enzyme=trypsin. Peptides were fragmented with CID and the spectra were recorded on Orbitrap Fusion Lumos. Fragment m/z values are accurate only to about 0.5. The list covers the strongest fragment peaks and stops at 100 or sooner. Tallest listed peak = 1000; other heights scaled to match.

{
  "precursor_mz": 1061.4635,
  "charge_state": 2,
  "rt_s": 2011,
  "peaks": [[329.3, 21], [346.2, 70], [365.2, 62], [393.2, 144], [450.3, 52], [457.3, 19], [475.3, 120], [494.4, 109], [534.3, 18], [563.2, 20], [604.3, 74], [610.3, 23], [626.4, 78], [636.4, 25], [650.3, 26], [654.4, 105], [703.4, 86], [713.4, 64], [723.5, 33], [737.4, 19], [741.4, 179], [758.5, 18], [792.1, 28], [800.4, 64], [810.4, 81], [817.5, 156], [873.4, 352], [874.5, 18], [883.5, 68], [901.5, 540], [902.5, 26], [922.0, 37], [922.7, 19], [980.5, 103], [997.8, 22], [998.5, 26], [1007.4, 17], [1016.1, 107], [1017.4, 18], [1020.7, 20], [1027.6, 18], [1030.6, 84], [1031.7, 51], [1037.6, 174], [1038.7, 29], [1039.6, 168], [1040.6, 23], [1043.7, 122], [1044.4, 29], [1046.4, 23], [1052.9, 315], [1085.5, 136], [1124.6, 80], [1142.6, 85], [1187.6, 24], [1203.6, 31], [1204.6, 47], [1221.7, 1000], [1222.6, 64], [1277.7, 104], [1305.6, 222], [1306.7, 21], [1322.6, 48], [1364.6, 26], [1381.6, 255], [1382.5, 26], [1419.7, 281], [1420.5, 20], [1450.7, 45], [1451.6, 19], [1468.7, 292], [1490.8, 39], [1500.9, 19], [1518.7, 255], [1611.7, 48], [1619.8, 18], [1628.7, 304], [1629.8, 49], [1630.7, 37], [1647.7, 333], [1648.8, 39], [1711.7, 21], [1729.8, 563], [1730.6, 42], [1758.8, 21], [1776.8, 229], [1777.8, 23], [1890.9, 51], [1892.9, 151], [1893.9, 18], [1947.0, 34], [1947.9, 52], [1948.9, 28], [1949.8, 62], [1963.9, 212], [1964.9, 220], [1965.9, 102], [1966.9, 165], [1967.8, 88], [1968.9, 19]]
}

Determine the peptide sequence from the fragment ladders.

Precursor m/z 1061.4635, charge 2+, neutral mass 2120.912 Da.

y ladder (C-terminus first), start = water + proton (19.018):
y(n) 346.2: +327.2 = an unread stretch
y(n) 475.3: +129.1 = E
y(n) 604.3: +129.0 = E
y(n) 703.4: +99.1 = V
y(n) 817.5: +114.1 = N
y(n) 1037.6: +220.1 = tentatively G + Y, order unknown
y(n) 1124.6: +87.0 = S
y(n) 1221.7: +97.1 = P
y(n) 1381.6: +159.9 = C(+57.02)
y(n) 1468.7: +87.1 = S
y(n) 1628.7: +160.0 = C(+57.02)
y(n) 1729.8: +101.1 = T
Taking the last y ion from MH+ leaves 392.1 = Y with the terminal +229.16

b series, read from the N-terminus, starting from a proton (1.007):
b1 393.2: +392.2 = Y with the terminal +229.16
b2 494.4: +101.2 = T
b3 654.4: +160.0 = C(+57.02)
b4 741.4: +87.0 = S
b5 901.5: +160.1 = C(+57.02)
b6 998.5: +97.0 = P
b7 1085.5: +87.0 = S
b8 1142.6: +57.1 = G
b9 1305.6: +163.0 = Y
b10 1419.7: +114.1 = N
b11 1518.7: +99.0 = V
b12 1647.7: +129.0 = E
b13 1776.8: +129.1 = E
b14 1890.9: +114.1 = N
b15 1947.9: +57.0 = G
Subtracting water and the last b ion from MH+: 156.0 = R

Spectrum assigned to [+229.1629]-YTC[+57.0215]SC[+57.0215]PSGYNVEENGR (calc. 2120.909 Da).

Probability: 99%
Explained peaks:
mz,ion
329.3,y3-NH3
346.2,y3
365.2,a1
393.2,b1
457.3,y4-H2O
475.3,y4
494.4,b2
604.3,y5
626.4,a3
636.4,b3-H2O
654.4,b3
703.4,y6
713.4,a4
723.5,b4-H2O
741.4,b4
800.4,y7-NH3
817.5,y7
873.4,a5
883.5,b5-H2O
901.5,b5
902.5,b5 isotope
980.5,y8 or b6-H2O
998.5,b6
1037.6,y9
1038.7,y9 isotope
1052.9,p-H2O++
1085.5,b7
1124.6,y10
1142.6,b8
1203.6,y11-H2O
1204.6,y11-NH3
1221.7,y11
1222.6,y11 isotope
1277.7,a9
1305.6,b9
1306.7,b9 isotope
1364.6,y12-NH3
1381.6,y12
1382.5,y12 isotope
1419.7,b10
1420.5,b10 isotope
1450.7,y13-H2O
1468.7,y13
1490.8,a11
1518.7,b11
1611.7,y14-NH3
1628.7,y14
1647.7,b12
1648.8,b12 isotope
1711.7,y15-H2O
1729.8,y15
1730.6,y15 isotope
1758.8,b13-H2O
1776.8,b13
1777.8,b13 isotope
1890.9,b14
1947.9,b15
1948.9,b15 isotope